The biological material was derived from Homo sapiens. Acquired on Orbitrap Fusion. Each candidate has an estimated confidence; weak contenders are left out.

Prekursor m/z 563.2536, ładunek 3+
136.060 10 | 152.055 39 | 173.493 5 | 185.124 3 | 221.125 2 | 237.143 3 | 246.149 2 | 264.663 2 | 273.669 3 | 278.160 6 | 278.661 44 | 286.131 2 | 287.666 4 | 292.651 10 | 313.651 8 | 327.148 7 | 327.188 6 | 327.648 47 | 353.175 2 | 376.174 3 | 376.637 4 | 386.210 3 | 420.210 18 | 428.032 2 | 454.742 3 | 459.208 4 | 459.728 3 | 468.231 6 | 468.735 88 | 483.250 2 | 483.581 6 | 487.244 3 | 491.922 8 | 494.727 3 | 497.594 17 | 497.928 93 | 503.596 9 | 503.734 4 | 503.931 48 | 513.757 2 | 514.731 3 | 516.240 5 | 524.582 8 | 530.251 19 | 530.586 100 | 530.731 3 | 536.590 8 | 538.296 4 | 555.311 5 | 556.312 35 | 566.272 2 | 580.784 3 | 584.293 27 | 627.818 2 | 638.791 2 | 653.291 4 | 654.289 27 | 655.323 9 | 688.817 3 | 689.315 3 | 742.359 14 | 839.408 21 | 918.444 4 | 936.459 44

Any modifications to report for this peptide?
Yes, it bears a heavy SILAC label on R2, phosphorylation on S3, a heavy SILAC label on R4, phosphorylation on T5 and a heavy SILAC label on R14.

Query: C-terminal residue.
Residue: arginine (R).

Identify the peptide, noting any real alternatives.
1. AR[Label:13C(6)15N(4)]S[Phospho]R[Label:13C(6)15N(4)]T[Phospho]PPSAPSQSR[Label:13C(6)15N(4)] [0.99]

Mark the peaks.
ion	m/z
precursor-H3PO4^3	530.586
y9^2	468.735
b5-H3PO4^2	327.648
y9	936.459
b5-H3PO4	654.289
y5	584.293
y8	839.408
y8^2	420.210
y7	742.359
y5^2	292.651
y6	655.323
b5^2	376.637
y9-H2O	918.444
b9-H3PO4^2	503.734
y1	185.124
y9-H2O^2	459.728
b6-H3PO4^2	376.174
b4-H3PO4^2	237.143
y4	487.244
b4^2	286.131
int. PPSA	353.175
b2-NH3	221.125